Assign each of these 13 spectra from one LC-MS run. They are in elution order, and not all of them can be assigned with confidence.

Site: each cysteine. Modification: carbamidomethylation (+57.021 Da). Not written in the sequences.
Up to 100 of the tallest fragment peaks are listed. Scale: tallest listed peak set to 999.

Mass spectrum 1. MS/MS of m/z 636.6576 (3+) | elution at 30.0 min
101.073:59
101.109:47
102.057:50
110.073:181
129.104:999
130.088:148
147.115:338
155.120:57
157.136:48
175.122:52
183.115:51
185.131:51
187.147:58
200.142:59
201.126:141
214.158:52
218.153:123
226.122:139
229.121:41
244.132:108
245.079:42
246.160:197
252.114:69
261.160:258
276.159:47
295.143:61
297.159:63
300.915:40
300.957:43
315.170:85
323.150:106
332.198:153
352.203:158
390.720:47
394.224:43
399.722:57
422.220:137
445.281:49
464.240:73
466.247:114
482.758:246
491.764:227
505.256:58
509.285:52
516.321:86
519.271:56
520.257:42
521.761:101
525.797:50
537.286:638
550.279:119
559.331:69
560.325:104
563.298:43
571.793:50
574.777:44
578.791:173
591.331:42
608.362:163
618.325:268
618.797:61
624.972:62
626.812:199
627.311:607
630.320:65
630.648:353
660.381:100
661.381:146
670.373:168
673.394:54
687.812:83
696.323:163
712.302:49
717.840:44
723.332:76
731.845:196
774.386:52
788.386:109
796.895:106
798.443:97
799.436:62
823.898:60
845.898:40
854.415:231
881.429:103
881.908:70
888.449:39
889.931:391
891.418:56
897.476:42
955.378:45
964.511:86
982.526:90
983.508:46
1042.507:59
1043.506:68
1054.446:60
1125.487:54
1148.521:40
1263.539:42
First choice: KADADRYAQEQDALANK selected as M+1, probability 0.99
Chemical formula: C79H127N25O30
Residues the ladder does not order: A4-Q9, Q11-D12
Peak labels:
101.073,Q immonium
101.109,a1
102.057,E immonium
129.104,y1-H2O
130.088,y1-NH3
147.115,y1
183.115,b2-NH3
200.142,b2
244.132,y2-NH3
261.160,y2
297.159,b3-H2O
315.170,b3
332.198,y3
445.281,y4
516.321,y5
519.271,internal-RYAQ
574.777,b10++
630.320,precursor-H2O+++
630.648,precursor-NH3+++
687.812,b12-NH3++
696.323,b12++
723.332,b13-NH3++
731.845,b13++
788.386,b14++
796.895,y14++
823.898,b15++
845.898,y15-NH3++
854.415,y15++
881.429,y16-NH3++
888.449,y8
889.931,y16++

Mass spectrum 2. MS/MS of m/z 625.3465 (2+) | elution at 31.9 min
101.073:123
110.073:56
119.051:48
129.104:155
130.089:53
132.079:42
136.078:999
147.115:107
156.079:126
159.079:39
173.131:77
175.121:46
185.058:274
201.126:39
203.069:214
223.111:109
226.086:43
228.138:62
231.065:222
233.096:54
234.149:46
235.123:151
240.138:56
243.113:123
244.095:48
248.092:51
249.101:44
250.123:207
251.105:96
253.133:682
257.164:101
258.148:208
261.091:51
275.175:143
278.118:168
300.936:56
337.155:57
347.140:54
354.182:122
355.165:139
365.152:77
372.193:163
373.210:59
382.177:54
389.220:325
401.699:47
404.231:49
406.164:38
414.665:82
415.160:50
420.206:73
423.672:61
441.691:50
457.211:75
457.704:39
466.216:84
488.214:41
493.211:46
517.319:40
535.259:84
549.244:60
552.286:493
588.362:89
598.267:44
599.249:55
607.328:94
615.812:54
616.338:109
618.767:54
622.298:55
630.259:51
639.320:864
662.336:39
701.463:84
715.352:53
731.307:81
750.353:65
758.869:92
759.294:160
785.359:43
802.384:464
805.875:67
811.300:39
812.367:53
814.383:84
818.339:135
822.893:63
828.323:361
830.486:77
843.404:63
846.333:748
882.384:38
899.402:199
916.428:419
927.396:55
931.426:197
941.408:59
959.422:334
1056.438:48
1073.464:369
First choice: not identified

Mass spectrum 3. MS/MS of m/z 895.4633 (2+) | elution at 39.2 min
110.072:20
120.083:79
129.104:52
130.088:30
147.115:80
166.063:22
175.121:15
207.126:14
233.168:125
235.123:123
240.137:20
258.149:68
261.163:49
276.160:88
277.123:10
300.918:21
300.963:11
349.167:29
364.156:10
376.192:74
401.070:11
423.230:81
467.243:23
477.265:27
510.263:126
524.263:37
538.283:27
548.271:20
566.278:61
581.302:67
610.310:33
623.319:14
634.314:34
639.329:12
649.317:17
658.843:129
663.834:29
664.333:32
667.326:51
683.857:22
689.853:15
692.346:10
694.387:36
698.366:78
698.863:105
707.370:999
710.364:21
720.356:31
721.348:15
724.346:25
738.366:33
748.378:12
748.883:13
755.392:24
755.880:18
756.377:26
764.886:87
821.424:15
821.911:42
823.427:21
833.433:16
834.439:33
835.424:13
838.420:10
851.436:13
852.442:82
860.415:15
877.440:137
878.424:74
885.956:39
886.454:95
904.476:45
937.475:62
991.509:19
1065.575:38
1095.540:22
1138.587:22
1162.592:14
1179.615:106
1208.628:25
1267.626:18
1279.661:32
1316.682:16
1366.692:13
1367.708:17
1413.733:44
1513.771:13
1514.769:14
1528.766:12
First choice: FIDPHNKNELASFEK selected as M+1, probability 0.99
Chemical formula: C81H121N21O25
Taxon: Carnobacterium divergens
Residues the ladder does not order: none
Peak labels:
110.072,H immonium
120.083,F immonium
129.104,y1-H2O
130.088,y1-NH3
147.115,y1
207.126,internal-PH-CO
233.168,a2
235.123,internal-PH
258.149,y2-H2O
261.163,b2
276.160,y2
277.123,internal-FE
349.167,internal-PHN
364.156,internal-SFE
376.192,b3
423.230,y3
477.265,internal-PHNK
510.263,y4
548.271,b9++
581.302,y5
610.310,b5
658.843,y11++
683.857,b12++
694.387,y6
698.366,y12-H2O++
698.863,y12-NH3++
707.370,y12++
720.356,internal-PHNKNE
724.346,b6
748.378,b13-H2O++
748.883,b13-NH3++
755.880,y13-H2O++
756.377,y13-NH3++
764.886,y13++
821.424,y14++
821.911,b14++
823.427,y7
834.439,b7-H2O
835.424,b7-NH3
852.442,b7
885.956,precursor-H2O++
886.454,precursor-NH3++
937.475,y8
1065.575,y9
1095.540,b9
1162.592,y10-NH3
1179.615,y10
1208.628,b10
1279.661,b11
1316.682,y11
1366.692,b12
1413.733,y12
1513.771,b13
1514.769,b13 iso1
1528.766,y13

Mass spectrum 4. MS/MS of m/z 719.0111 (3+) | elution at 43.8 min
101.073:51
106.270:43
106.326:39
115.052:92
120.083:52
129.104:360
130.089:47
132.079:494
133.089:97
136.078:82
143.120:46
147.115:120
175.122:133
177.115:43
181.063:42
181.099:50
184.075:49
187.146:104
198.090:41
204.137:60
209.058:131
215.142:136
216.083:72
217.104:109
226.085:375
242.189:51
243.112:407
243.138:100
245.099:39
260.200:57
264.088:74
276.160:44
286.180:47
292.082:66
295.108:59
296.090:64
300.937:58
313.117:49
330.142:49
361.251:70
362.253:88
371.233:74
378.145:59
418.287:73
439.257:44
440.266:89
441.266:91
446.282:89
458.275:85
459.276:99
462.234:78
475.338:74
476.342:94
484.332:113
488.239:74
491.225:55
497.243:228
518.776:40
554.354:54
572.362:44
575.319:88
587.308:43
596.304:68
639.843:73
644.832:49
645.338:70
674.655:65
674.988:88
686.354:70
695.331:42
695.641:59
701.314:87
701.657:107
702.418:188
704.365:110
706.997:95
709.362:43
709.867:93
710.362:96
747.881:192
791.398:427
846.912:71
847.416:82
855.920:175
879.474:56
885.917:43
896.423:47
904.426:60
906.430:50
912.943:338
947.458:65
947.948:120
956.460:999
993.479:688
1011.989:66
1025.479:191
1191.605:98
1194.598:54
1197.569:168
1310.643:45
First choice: NQSNESSEELIWENYRR selected as M+1, probability 0.99
Chemical formula: C90H136N28O34
Taxon: Carnobacterium divergens
Residues the ladder does not order: N1-Q2, W12-R16
Peak labels:
101.073,Q immonium
136.078,Y immonium
175.122,y1
226.085,b2-NH3
243.112,b2
313.117,b3-NH3
330.142,b3
462.234,y6++
518.776,y7++
575.319,y8++
639.843,y9++
704.365,y10++
747.881,y11++
791.398,y12++
846.912,y13-H2O++
847.416,y13-H2O++ iso1
855.920,y13++
904.426,y14-NH3++
906.430,y6-NH3
912.943,y14++
947.458,y15-H2O++
947.948,y15-NH3++
956.460,y15++

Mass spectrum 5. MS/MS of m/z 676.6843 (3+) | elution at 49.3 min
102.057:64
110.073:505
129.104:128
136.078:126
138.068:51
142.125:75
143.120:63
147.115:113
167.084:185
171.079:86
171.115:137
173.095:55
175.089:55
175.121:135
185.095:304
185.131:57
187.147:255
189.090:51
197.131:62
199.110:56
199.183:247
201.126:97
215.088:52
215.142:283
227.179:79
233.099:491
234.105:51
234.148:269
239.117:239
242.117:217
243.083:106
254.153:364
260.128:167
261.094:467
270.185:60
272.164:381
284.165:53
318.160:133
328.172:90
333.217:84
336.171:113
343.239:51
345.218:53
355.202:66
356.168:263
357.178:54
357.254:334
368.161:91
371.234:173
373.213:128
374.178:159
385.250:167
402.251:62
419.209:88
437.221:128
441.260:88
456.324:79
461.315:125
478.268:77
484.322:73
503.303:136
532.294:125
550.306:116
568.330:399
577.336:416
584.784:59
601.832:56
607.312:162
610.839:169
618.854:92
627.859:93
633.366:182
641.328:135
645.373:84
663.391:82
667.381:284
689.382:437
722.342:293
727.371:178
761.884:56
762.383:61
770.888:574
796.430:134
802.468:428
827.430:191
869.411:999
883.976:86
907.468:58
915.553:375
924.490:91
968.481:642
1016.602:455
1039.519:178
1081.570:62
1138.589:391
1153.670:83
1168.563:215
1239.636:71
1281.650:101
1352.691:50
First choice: EMLISTALEDQYGDKVSK selected as M+1, probability 0.99
Chemical formula: C87H143N21O32S
Taxon: Carnobacterium divergens
Residues the ladder does not order: E1-M2, G13-D14
Peak labels:
102.057,a1
129.104,y1-H2O
136.078,Y immonium
147.115,y1
233.099,a2
234.148,y2
242.117,internal-STA-H2O
243.083,b2-H2O
260.128,internal-STA
261.094,b2
333.217,y3
356.168,b3-H2O
373.213,internal-ISTA
374.178,b3
461.315,y4
584.784,y10++
633.366,y6
641.328,y11++
727.371,y13++
761.884,y14-H2O++
762.383,y14-H2O++ iso1
770.888,y14++
796.430,y7
827.430,y15++
883.976,y16++
907.468,y8-NH3
924.490,y8
1039.519,y9
1168.563,y10
1281.650,y11
1352.691,y12

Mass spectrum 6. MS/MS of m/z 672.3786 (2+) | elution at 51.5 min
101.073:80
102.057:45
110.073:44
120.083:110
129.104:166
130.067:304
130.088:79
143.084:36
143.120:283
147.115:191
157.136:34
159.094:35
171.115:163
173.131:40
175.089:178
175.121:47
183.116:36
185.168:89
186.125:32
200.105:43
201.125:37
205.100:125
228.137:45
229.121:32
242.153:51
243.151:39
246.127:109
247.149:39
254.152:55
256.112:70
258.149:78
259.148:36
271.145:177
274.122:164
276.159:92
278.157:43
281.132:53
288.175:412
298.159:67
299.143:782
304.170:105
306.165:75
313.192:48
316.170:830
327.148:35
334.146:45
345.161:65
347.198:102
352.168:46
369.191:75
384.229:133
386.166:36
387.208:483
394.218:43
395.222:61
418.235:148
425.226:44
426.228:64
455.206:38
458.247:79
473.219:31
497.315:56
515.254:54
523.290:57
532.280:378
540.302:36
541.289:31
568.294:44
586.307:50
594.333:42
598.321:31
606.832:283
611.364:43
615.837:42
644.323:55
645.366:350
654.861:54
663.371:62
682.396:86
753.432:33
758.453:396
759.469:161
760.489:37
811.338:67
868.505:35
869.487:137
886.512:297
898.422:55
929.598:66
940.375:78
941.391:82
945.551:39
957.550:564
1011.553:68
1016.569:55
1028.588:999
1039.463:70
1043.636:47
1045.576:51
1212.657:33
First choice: LW[Oxidation]AAQLINAAEK, probability 0.90
Chemical formula: C61H98N16O18
Residues the ladder does not order: none
Peak labels:
101.073,Q immonium
102.057,E immonium
129.104,y1-H2O
130.088,y1-NH3
143.084,internal-AA
147.115,y1
159.094,W immonium
200.105,internal-AQ
228.137,internal-IN
242.153,internal-QL
246.127,internal-W[Oxidation]A-CO
258.149,y2-H2O
271.145,internal-AAQ
274.122,internal-W[Oxidation]A
276.159,y2
288.175,a2
298.159,b2-H2O
313.192,internal-AQL
316.170,b2
345.161,internal-W[Oxidation]AA
347.198,y3
384.229,internal-AAQL
387.208,b3
418.235,y4
458.247,b4
473.219,internal-W[Oxidation]AAQ
515.254,y5-NH3
532.280,y5
568.294,b5-H2O
586.307,b5
606.832,y11-H2O++
615.837,y11++
645.366,y6
663.371,precursor-H2O++
758.453,y7
868.505,y8-H2O
869.487,y8-NH3
886.512,y8
957.550,y9
1011.553,y10-NH3
1028.588,y10
1212.657,y11-H2O

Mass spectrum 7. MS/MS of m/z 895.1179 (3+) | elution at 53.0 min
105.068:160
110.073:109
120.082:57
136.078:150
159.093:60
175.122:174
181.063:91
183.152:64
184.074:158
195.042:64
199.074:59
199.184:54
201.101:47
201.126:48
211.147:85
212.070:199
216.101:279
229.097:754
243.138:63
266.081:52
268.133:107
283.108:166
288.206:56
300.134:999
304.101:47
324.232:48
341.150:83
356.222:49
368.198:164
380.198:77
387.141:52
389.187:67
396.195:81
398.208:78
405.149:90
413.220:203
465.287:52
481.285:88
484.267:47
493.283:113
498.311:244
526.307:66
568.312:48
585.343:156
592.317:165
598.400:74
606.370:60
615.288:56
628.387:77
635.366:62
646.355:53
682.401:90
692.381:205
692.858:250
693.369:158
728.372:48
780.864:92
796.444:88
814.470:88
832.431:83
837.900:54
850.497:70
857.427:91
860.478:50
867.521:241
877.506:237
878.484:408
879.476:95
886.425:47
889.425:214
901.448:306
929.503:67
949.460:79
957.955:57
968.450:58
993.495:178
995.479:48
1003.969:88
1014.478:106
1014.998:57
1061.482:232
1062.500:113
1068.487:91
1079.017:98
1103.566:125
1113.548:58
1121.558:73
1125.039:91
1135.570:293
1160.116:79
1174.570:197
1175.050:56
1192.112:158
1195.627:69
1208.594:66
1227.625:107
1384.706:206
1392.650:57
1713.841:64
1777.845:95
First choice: NNAIIELHPGAGGTESQDWGSM[Oxidation]LLR selected as M+1, probability 0.99
Chemical formula: C114H180N34O39S
Residues the ladder does not order: E6-L7, P9-E15, D18-W19, S21-L23
Peak labels:
110.073,H immonium
159.093,W immonium
175.122,y1
201.101,a2
212.070,b2-NH3
216.101,internal-GGT
229.097,b2
283.108,b3-NH3
288.206,y2
300.134,b3
356.222,internal-IIE
380.198,internal-ELH
396.195,b4-NH3
413.220,b4
493.283,internal-IELH
498.311,a5
526.307,b5
628.387,y6-CH4SO
635.366,y5
692.381,y6
814.470,y7-CH4SO
857.427,y17-CH4SO++
889.425,y17++
929.503,y8-CH4SO
957.955,y18++
993.495,y8
1079.017,y20++
1103.566,y21-CH4SO++
1121.558,y9
1135.570,y21++
1192.112,y22++
1195.627,y23-CH4SO++
1208.594,y10
1227.625,y23++
1713.841,y17-CH4SO
1777.845,y17

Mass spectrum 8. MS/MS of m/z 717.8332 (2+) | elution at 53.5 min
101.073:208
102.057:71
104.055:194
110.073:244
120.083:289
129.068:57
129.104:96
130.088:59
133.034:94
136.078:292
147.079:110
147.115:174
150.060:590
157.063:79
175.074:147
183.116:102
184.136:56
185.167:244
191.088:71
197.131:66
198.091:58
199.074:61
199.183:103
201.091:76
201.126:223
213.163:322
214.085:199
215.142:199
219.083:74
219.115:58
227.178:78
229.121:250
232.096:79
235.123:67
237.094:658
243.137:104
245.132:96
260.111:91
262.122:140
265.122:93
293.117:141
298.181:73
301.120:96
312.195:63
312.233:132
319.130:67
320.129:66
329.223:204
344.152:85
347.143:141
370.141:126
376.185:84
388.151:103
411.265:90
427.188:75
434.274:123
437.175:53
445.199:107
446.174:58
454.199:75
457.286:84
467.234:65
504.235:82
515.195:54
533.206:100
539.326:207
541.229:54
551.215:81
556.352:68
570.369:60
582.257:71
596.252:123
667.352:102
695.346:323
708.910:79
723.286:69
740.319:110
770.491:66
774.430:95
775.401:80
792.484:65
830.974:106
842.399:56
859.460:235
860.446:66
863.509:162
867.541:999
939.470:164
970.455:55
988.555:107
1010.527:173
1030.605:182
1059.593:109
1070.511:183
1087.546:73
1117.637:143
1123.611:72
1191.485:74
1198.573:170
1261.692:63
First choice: LDDTIHPFMQSM, probability 0.99
Chemical formula: C62H95N15O20S2
Residues the ladder does not order: L1-D2, I5-H6, P7-F8
Peak labels:
101.073,Q immonium
104.055,M immonium
110.073,H immonium
120.083,F immonium
150.060,y1
201.126,a2
219.083,y2-H2O
229.121,b2
237.094,y2
344.152,b3
347.143,y3-H2O
427.188,b4-H2O
445.199,b4
467.234,internal-DTIH
504.235,internal-PFMQ
667.352,a6
695.346,b6
740.319,y6
939.470,b8
1070.511,b9
1198.573,b10

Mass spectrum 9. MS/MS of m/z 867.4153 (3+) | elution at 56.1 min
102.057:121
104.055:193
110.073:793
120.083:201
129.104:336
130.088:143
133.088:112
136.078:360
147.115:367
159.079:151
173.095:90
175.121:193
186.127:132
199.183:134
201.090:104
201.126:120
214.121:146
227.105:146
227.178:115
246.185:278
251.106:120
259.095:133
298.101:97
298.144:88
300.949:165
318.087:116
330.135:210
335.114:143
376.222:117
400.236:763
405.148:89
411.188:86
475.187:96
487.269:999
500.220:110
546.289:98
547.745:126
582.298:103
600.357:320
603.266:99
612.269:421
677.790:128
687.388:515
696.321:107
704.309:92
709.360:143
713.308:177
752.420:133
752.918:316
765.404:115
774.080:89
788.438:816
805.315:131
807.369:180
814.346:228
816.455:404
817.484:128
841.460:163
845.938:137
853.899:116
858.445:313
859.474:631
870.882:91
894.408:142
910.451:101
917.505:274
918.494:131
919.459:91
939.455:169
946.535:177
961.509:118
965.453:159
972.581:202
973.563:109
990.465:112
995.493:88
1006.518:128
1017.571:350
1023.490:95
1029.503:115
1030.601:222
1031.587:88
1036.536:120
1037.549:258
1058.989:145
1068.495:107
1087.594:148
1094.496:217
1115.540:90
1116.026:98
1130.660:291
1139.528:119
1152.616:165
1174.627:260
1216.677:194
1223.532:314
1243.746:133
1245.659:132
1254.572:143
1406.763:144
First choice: EATDRYASAEEMASDLATSLSPQR selected as M+1, probability 0.99
Chemical formula: C106H171N31O43S
Taxon: Carnobacterium divergens
Residues the ladder does not order: E1-A2, T3-A7, P22-Q23
Peak labels:
102.057,a1
104.055,M immonium
136.078,Y immonium
159.079,internal-AS
173.095,a2
175.121,y1
201.090,b2
201.126,internal-SL
259.095,internal-EE
330.135,internal-AEE
400.236,y3
405.148,internal-MASD
487.269,y4
547.745,b10++
600.357,y5
603.266,b11-H2O++
612.269,b11++
677.790,b12++
687.388,y6
704.309,b13-H2O++
713.308,b13++
788.438,y7
807.369,b7
814.346,b15++
841.460,y8-H2O
859.474,y8
870.882,b16++
894.408,b8
965.453,b9
1087.594,y10
1094.496,b10
1174.627,y11
1223.532,b11
1245.659,y12

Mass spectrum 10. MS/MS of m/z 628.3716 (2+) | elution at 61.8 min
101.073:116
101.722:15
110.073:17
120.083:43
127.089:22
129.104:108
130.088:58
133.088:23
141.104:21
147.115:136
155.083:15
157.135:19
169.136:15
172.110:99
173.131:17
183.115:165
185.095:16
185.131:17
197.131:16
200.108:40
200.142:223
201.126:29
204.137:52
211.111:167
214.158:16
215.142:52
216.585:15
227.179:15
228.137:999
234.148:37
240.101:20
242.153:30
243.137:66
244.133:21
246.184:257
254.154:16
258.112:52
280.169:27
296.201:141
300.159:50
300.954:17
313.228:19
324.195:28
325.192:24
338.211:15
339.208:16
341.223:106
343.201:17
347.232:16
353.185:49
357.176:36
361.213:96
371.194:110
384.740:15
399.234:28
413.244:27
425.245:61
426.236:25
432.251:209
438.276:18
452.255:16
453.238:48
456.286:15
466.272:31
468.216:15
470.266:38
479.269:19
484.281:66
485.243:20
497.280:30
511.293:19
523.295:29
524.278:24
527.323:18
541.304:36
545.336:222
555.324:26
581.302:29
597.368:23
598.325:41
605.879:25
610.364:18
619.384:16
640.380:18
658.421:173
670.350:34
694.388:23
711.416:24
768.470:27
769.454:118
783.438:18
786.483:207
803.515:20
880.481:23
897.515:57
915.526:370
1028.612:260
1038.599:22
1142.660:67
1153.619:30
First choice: LNIEQIIADVK, probability 0.99
Chemical formula: C56H98N14O18
Taxon: Carnobacterium divergens
Residues the ladder does not order: none
Peak labels:
101.073,Q immonium
129.104,y1-H2O
130.088,y1-NH3
147.115,y1
157.135,internal-IA-CO
185.131,internal-IA
200.142,a2
211.111,b2-NH3
214.158,internal-QI-CO
215.142,internal-IE-CO
227.179,internal-II
228.137,b2
240.101,internal-EQ-H2O
242.153,internal-QI
243.137,internal-IE
246.184,y2
258.112,internal-EQ
300.159,internal-IAD
313.228,a3
324.195,b3-NH3
341.223,b3
343.201,y3-H2O
361.213,y3
384.740,y7-H2O++
413.244,internal-IIAD
432.251,y4
452.255,b4-H2O
453.238,b4-NH3
470.266,b4
484.281,internal-IEQI
485.243,internal-NIEQ
527.323,y5-H2O
545.336,y5
581.302,b5-NH3
598.325,b5
658.421,y6
694.388,b6-NH3
711.416,b6
768.470,y7-H2O
769.454,y7-NH3
786.483,y7
897.515,y8-H2O
915.526,y8
1028.612,y9
1142.660,y10

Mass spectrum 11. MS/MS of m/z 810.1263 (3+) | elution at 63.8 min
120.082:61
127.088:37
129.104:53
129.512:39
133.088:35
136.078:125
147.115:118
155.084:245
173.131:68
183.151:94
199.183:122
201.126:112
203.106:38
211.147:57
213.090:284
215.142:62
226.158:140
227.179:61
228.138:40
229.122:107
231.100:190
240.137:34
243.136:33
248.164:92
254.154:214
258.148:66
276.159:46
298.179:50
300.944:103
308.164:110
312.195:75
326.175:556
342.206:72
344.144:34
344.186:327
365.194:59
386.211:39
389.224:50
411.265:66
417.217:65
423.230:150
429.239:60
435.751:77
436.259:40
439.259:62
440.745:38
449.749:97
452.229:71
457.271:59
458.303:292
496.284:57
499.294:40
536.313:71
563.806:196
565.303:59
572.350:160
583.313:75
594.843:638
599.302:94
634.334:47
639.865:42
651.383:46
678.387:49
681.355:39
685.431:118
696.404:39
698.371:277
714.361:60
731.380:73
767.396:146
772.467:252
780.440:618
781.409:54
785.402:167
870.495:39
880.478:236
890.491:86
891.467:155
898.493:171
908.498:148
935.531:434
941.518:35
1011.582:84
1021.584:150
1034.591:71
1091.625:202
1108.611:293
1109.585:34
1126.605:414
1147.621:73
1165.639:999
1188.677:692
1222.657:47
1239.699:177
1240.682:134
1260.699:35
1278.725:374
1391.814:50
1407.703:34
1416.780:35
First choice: INHSFVSIIDLPGVYSLNPLTK selected as M+1, probability 0.99
Chemical formula: C113H179N27O32
Taxon: Carnobacterium divergens
Residues the ladder does not order: I1-N2, G13-V14, P19-L20
Peak labels:
120.082,F immonium
129.104,y1-H2O
136.078,Y immonium
147.115,y1
228.138,b2
248.164,y2
254.154,internal-PGV
312.195,internal-PLT
326.175,internal-DLP
342.206,internal-IID
365.194,b3
417.217,internal-PGVY
429.239,internal-SIID
439.259,internal-IDLP
440.745,b8-H2O++
449.749,b8++
452.229,b4
458.303,y4
563.806,b10++
572.350,y5
594.843,y11++
599.302,b5
651.383,y12++
685.431,y6
698.371,b6
767.396,b7-H2O
772.467,y7
785.402,b7
870.495,a8
880.478,b8-H2O
898.493,b8
935.531,y8
1011.582,b9
1091.625,y10
1109.585,b10-NH3
1126.605,b10
1188.677,y11
1222.657,b11-NH3
1239.699,b11
1416.780,y13

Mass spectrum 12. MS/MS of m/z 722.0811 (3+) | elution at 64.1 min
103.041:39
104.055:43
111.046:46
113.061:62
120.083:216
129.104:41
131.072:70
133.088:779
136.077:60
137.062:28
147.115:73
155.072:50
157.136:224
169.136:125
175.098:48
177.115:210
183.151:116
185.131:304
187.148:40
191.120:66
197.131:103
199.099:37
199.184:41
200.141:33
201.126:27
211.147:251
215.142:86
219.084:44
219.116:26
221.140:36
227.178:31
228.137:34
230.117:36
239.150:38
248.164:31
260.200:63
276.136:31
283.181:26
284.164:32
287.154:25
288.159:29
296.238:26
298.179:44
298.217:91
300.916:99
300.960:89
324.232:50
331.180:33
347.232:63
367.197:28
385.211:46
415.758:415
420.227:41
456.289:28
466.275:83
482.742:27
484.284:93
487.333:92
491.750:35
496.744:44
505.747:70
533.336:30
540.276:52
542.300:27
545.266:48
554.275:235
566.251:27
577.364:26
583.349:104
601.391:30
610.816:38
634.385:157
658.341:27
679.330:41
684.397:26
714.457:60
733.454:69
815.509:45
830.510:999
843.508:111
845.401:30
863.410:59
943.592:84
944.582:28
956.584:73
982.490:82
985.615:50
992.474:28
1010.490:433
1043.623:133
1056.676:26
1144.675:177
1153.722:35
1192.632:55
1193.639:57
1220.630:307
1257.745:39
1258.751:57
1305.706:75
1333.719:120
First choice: DMYRLPSFPLIPVTSVVTK selected as M+1, probability 0.99
Chemical formula: C101H163N23O27S
Taxon: Carnobacterium divergens
Residues the ladder does not order: D1-R4, P6-S7, S15-V16
Peak labels:
104.055,M immonium
120.083,F immonium
129.104,y1-H2O
136.077,Y immonium
147.115,y1
169.136,internal-PV-CO
183.151,internal-LP-CO
197.131,internal-PV
199.184,internal-LI-CO
201.126,internal-VT
211.147,internal-LP
215.142,y4-NH3++
219.084,a2
227.178,internal-LI
248.164,y2
288.159,internal-VTS
298.179,internal-LPS
324.232,internal-PLI
347.232,y3
385.211,internal-PVTS
415.758,y8++
484.284,internal-PVTSV
496.744,b8-H2O++
505.747,b8++
533.336,y5
542.300,internal-PSFPL
545.266,b9-H2O++
554.275,b9++
566.251,b4
577.364,y11++
583.349,internal-PVTSVV
610.816,b10++
634.385,y6
679.330,b5
733.454,y7
830.510,y8
845.401,b7-H2O
863.410,b7
943.592,y9
982.490,a8
992.474,b8-H2O
1010.490,b8
1056.676,y10
1153.722,y11
1192.632,a10
1193.639,a10 iso1
1220.630,b10
1333.719,b11

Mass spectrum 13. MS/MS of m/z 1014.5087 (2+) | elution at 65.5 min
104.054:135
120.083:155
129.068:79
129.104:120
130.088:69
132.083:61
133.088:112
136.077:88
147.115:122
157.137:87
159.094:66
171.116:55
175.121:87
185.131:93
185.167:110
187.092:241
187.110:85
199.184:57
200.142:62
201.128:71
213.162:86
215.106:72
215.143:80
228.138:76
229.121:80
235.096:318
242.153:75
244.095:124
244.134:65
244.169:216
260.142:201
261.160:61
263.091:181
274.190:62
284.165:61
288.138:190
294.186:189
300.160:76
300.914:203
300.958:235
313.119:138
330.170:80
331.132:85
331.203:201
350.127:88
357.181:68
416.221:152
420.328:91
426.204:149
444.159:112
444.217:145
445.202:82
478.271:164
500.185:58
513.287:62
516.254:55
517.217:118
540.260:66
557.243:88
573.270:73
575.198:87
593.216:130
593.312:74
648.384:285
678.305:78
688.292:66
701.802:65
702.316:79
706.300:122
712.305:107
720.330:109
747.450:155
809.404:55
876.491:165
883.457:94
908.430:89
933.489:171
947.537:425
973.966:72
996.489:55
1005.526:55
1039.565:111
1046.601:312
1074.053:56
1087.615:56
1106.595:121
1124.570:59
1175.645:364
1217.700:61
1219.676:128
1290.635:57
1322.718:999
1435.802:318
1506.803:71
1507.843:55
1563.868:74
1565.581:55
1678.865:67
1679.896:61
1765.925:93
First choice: MMSN[Deamidated]GAIFEVAEVGIFSPK, probability 0.98
Chemical formula: C91H142N20O28S2
Taxon: Carnobacterium divergens
Residues the ladder does not order: G5-A6, G14-I15
Peak labels:
104.054,M immonium
120.083,F immonium
129.068,internal-GA
129.104,y1-H2O
130.088,y1-NH3
147.115,y1
157.137,internal-AI-CO
171.116,internal-VA
185.131,internal-AI
201.128,internal-EV-CO
229.121,internal-EV
235.096,a2
242.153,internal-GAI
244.095,internal-N[Deamidated]GA
244.169,y2
263.091,b2
300.160,internal-EVA
331.132,internal-SN[Deamidated]GA
331.203,y3
350.127,b3
357.181,internal-N[Deamidated]GAI
478.271,y4
575.198,b6-H2O
593.216,b6
648.384,y6
678.305,a7
688.292,b7-H2O
706.300,b7
747.450,y7
876.491,y8
883.457,y17++
947.537,y9
1046.601,y10
1175.645,y11
1322.718,y12
1435.802,y13
1563.868,y15
1765.925,y17

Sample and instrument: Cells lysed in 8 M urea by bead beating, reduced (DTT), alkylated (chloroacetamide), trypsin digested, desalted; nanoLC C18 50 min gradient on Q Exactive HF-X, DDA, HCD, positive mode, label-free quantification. Sample conditions: material: bacterial cells; medium: meat simulation medium; time: exponential growth phase. Proteins were digested with trypsin. Instrument used: Q Exactive HF-X. Fragmentation used: HCD.